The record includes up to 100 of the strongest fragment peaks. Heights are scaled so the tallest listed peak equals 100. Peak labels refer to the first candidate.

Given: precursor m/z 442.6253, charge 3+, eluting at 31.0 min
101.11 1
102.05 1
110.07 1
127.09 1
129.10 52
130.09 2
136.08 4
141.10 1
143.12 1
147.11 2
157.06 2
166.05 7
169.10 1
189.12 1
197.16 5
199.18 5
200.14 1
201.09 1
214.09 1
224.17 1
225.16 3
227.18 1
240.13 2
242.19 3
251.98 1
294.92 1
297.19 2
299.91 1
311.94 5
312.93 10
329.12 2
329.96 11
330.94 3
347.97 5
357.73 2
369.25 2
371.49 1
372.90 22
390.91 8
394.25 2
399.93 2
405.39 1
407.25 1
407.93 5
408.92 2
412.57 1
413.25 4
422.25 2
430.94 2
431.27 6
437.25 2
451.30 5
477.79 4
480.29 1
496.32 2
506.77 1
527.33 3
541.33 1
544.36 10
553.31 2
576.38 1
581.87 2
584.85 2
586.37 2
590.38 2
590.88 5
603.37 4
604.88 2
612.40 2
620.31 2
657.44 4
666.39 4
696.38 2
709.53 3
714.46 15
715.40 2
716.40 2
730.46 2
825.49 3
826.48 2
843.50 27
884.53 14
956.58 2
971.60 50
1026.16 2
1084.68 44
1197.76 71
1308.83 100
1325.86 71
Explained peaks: 147.11 -> y(1) | 431.27 -> y(3) | 544.36 -> y(4) | 657.44 -> y(5) | 714.46 -> y(6) | 357.73 -> y(6)(2+) | 843.50 -> y(7) | 422.25 -> y(7)(2+) | 971.60 -> y(8) | 1084.68 -> y(9) | 242.19 -> b(2) | 612.40 -> b(5) | 590.38 -> b(10)(2+) | 129.10 -> y(1)-H2O | 130.09 -> y(1)-NH3 | 527.33 -> y(4)-NH3 | 825.49 -> y(7)-H2O | 826.48 -> y(7)-NH3 | 413.25 -> y(7)-H2O(2+) | 477.79 -> y(8)-NH3(2+) | 224.17 -> b(2)-H2O | 225.16 -> b(2)-NH3 | 581.87 -> b(10)-NH3(2+) | 1325.86 -> parent | 101.11 -> K immonium | 102.05 -> E immonium
Peptide: LKIKEGLLRQK
Match confidence: confident, 99%
Lower-ranked matches: none in contention
Elemental formula: C60H112N18O15 | Error: -1.0 ppm | Matched intensity: 47% | Backbone bonds with an ion: 8 of 10 | From protein: Centrosomal protein of 85 kDa-like (CEP85L, Q5SZL2) | Residues: 364-374 | Taxon: Homo sapiens | Neutral mass: 1324.854 Da | Residues the ladder does not order: L1-K2, R9-Q10

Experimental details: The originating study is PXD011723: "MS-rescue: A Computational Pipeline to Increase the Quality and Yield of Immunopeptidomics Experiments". Species sampled: Homo sapiens. Protease digestion: not performed. The mass spectrometer was Orbitrap Fusion Lumos.